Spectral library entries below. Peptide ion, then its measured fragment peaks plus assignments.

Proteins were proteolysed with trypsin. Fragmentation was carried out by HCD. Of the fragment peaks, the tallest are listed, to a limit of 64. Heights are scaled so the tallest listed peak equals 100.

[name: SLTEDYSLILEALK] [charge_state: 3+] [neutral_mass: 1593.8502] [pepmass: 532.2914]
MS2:
120.081|18
128.107|6
129.102|15 [y1-H2O]
130.086|12 [y1-NH3]
136.076|31 [imm. Y]
140.071|5
147.113|21 [y1]
157.134|5
167.056|22
168.066|4
173.129|100 [a2]
175.120|5
199.181|19 [internal LI-CO]
201.088|8 [internal EA]
201.124|29 [b2]
203.103|14 [internal TE-CO]
215.140|9 [internal LT]
221.085|8
225.044|36
227.175|18 [internal LI]
231.099|18 [internal TE]
233.091|5 [internal YS-H2O]
239.095|77
243.134|24 [internal LE]
245.077|7 [internal ED]
251.102|8 [internal YS]
260.198|19 [y2]
272.172|4
284.162|5 [b3-H2O]
295.103|7
299.062|34
302.172|7 [b3]
314.171|29 [internal LEA]
328.115|7 [internal TED-H2O]
331.233|28 [y3]
346.124|37 [internal TED]
348.121|7
356.217|4 [internal ILE]
359.029|5
369.122|6
399.260|7
413.204|6 [b4-H2O]
427.255|14 [internal ILEA]
429.246|5
442.268|12 [y4-H2O]
459.210|5 [internal LTED]
460.277|42 [y4]
461.209|6
509.184|4
511.216|4
528.229|13 [b5-H2O]
530.297|4
546.242|6 [b5]
573.361|69 [y5]
635.393|6
686.444|54 [y6]
691.296|5 [b6-H2O]
778.327|11 [b7-H2O]
799.530|13 [y7]
862.520|7
886.564|12 [y8]
950.315|5
1164.654|6 [y10]
1530.464|5
Certainty: confident